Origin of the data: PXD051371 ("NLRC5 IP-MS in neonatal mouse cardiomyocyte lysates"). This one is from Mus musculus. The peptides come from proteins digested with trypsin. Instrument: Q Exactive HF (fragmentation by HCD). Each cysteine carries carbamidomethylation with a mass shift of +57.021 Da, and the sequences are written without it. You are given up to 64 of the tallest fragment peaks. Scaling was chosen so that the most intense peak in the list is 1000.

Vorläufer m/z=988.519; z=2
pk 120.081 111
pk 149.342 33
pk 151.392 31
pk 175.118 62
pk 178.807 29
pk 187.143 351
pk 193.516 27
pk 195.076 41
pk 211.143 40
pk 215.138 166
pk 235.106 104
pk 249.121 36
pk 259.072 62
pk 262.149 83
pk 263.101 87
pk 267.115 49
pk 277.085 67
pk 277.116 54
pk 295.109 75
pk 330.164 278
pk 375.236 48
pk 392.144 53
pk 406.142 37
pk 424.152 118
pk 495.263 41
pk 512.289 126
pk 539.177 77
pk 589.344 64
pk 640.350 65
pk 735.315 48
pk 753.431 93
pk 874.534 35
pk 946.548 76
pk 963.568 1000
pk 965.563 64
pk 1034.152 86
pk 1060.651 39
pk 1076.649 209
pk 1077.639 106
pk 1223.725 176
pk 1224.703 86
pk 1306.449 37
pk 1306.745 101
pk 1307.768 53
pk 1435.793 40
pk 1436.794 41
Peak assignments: immonium F at 120.081, y1 at 175.118, a2 at 187.143, int(LP) at 211.143, b2 at 215.138, int(DF-CO) at 235.106, int(FE-CO) at 249.121, int(EM(ox)-H2O) at 259.072, y2 at 262.149, int(DF) at 263.101, int(M(ox)F-CO) at 267.115, int(EM(ox)) at 277.085, int(FE) at 277.116, int(M(ox)F) at 295.109, b3 at 330.164, y3 at 375.236, int(DFE) at 392.144, int(FEM(ox)-H2O) at 406.142, int(FEM(ox)) at 424.152, y4-NH3 at 495.263, y4 at 512.289, int(DFEM(ox)) at 539.177, int(PILQH) at 589.344, y5 at 640.350, y6 at 753.431, y8-NH3 at 946.548, y8 at 963.568, y9 at 1076.649, y10 at 1223.725, y12-CH4SO at 1435.793, y12-CH4SO M+1 at 1436.794
First choice: TLDFEM(ox)FLPILQHISR (confidence 99%)
Modified residues: oxidation on M6; Elemental formula: C91H142N22O25S; Share of listed intensity explained: 83%; Protein: Myosin light chain 4 (Myl4, P09541); Protein positions: 106-121; Species: Mus musculus; Precursor neutral mass: 1975.023 Da; Order taken from the database: T1-L2, F4-M6, P9-I10